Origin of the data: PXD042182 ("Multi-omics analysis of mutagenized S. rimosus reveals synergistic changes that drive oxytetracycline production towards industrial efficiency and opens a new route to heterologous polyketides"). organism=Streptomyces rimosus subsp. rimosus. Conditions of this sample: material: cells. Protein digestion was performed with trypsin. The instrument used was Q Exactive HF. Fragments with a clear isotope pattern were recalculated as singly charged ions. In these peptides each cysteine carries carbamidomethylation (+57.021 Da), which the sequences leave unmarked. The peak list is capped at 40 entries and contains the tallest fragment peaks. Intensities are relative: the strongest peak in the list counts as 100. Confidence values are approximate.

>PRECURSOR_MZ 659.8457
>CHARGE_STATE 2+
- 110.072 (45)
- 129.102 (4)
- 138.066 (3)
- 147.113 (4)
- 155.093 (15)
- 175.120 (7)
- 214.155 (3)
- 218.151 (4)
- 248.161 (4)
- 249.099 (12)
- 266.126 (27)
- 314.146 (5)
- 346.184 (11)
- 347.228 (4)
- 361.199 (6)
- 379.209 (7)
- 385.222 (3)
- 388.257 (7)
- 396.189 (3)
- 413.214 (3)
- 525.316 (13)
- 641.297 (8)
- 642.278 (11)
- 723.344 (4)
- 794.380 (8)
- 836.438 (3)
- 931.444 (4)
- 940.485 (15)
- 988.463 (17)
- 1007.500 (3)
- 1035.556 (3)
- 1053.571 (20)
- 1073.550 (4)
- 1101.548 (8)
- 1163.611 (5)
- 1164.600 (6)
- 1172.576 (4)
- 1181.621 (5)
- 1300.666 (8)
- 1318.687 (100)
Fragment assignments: 147.113 y1, 218.151 y2, 388.257 y4, 525.316 y5, 940.485 y9, 1053.571 y10, 1181.621 y11, 266.126 b2, 379.209 b3, 794.380 b7, 931.444 b8, 988.463 b9, 1101.548 b10, 1172.576 b11, 129.102 y1-H2O, 1035.556 y10-H2O, 1163.611 y11-H2O, 1164.600 y11-NH3, 249.099 b2-NH3, 361.199 b3-H2O, 1073.550 a10, 1318.687 precursor, 110.072 immonium H
Peptide matches: {"HQITAQDHGLAK": "very strong, 99%"}
Mods: none | Molecular formula: C56H91N19O18 | Calculated mass: 1317.6789 Da | Mass error: -1.6 ppm | Explained intensity: 77% | Backbone bonds with an ion: 8 of 11 | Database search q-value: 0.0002 | From protein: Glutamate synthase (NADPH) large chain (gltB1, A0ABY3ZAX9) | Location: 1244-1255 | Observed mass: 1317.677 Da | Stretches of unproven order: T4-D7